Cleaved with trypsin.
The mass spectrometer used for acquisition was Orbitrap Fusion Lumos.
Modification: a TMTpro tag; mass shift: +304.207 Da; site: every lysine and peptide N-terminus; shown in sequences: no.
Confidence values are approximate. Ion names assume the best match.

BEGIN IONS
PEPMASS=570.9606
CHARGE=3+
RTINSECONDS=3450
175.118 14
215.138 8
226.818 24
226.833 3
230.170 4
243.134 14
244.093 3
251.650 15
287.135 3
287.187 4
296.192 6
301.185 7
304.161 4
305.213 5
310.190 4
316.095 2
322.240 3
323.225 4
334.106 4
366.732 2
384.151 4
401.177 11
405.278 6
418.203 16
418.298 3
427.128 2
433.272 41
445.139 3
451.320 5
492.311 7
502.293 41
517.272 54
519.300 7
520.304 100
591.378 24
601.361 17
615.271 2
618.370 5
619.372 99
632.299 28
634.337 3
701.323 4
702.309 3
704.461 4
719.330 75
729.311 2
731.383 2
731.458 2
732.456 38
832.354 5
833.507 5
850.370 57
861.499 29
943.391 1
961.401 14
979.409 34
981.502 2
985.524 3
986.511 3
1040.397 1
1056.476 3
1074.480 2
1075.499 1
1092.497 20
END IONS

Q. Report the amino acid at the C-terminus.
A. Arginine, written R.

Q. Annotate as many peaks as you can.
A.
mz,ion
175.118,y1
304.161,y2
418.203,y3
517.272,y4
632.299,y5
719.330,y6
850.370,y7
979.409,y8
1092.497,y9
433.272,b1
520.304,b2
619.372,b3
732.456,b4
861.499,b5
287.135,y2-NH3
401.177,y3-NH3
615.271,y5-NH3
701.323,y6-H2O
702.309,y6-NH3
832.354,y7-H2O
961.401,y8-H2O
1074.480,y9-H2O
502.293,b2-H2O
601.361,b3-H2O
405.278,a1
492.311,a2
591.378,a3
704.461,a4
833.507,a5
215.138,int. LE-CO
243.134,int. LE
244.093,int. NE
316.095,int. MSD-H2O
334.106,int. MSD
305.213,tag ion

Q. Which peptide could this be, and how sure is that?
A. QSVLEMSDVNER
Confidence: 99%

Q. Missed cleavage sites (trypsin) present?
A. No site was missed.